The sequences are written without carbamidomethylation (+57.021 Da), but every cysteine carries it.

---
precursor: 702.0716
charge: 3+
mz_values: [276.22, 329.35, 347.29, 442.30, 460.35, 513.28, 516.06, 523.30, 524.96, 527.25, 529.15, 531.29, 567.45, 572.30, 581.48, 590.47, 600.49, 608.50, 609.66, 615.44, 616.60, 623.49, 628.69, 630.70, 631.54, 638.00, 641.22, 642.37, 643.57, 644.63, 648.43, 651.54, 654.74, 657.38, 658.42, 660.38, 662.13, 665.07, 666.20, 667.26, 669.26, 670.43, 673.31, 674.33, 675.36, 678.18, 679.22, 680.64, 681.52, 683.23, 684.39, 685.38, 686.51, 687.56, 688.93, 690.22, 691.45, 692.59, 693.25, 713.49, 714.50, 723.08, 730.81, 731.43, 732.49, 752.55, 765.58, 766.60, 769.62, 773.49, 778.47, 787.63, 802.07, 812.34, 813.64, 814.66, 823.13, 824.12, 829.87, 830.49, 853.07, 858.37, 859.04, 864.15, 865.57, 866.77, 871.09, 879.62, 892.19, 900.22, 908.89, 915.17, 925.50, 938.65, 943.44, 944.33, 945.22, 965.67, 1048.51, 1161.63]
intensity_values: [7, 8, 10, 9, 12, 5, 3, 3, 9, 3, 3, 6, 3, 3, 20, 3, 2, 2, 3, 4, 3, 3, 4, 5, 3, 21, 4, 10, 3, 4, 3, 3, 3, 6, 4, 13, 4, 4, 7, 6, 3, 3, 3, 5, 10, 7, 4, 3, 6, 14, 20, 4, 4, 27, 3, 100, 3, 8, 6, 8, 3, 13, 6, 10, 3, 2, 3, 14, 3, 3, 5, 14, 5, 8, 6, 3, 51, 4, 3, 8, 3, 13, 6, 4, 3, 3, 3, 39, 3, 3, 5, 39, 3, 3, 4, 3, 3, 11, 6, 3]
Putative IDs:
- ELHEEALLLLLVAEAIATR	confident
Molecular formula: C95H162N24O29 | Mass error: -0.5 ppm | Observed mass: 2103.193 Da
Fragment matches:
276.22 → y2
347.29 → y3
442.30 → y4-H2O
460.35 → y4
524.96 → b9^2
531.29 → y5
581.48 → b10^2
638.00 → b11^2
642.37 → y6-H2O or y12^2
660.38 → y6
687.56 → b12^2
723.08 → b13^2
731.43 → y7
732.49 → y7 iso1
787.63 → b14^2
823.13 → b15^2
830.49 → y8
879.62 → b16^2
915.17 → b17^2
965.67 → b18^2
1048.51 → b9
1161.63 → b10

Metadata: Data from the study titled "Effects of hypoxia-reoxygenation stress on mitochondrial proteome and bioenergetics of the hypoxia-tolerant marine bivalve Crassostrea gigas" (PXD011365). This sample is of Magallana gigas origin. The sample: material: gill mitochondria; extract: phosphoprotein-enriched mitochondrial proteins. Proteolysis: trypsin. Low-resolution MS/MS; allow 0.5 m/z on fragment masses.